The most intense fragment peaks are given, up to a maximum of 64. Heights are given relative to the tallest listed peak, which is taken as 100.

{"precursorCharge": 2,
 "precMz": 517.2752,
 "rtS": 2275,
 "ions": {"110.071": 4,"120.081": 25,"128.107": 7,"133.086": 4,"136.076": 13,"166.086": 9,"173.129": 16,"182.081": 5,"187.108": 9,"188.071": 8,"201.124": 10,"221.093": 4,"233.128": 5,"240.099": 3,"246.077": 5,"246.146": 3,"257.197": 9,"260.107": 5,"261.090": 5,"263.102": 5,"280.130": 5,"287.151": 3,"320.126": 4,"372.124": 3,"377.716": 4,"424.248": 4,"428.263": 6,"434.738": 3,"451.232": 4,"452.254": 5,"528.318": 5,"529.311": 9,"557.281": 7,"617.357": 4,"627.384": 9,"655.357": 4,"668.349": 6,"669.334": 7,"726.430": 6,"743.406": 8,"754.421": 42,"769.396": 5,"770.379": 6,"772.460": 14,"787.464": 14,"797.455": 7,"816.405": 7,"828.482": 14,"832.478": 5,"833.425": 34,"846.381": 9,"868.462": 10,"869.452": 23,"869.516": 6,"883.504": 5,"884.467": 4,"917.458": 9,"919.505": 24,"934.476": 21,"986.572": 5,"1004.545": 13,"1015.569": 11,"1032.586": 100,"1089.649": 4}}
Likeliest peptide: VTARTPQNF
P(correct): 0.99
Other candidates: none
PTMs: none
Formula: C45H72N14O14
Theoretical neutral mass: 1032.5352 Da
Error: +0.6 ppm
Bonds covered: 6 of 8
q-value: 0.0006
Neutral mass: 1032.536 Da
Stretches of unproven order: A3-R4, P6-Q7
Fragment matches:
166.086 y1
280.130 y2
833.425 y7
934.476 y8
201.124 b2
428.263 b4
529.311 b5
754.421 b7
377.716 b7^2
868.462 b8
434.738 b8^2
263.102 y2-NH3
816.405 y7-NH3
917.458 y8-NH3
173.129 a2
726.430 a7
120.081 imm(F)

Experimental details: Species: Homo sapiens. Sample conditions: material: primary tumor tissue (colon); clinical group: colorectal adenocarcinoma; extract: HLA class I peptides (W6/32 immunoprecipitation). Protease digestion: not performed. Which instrument? Orbitrap Ascend.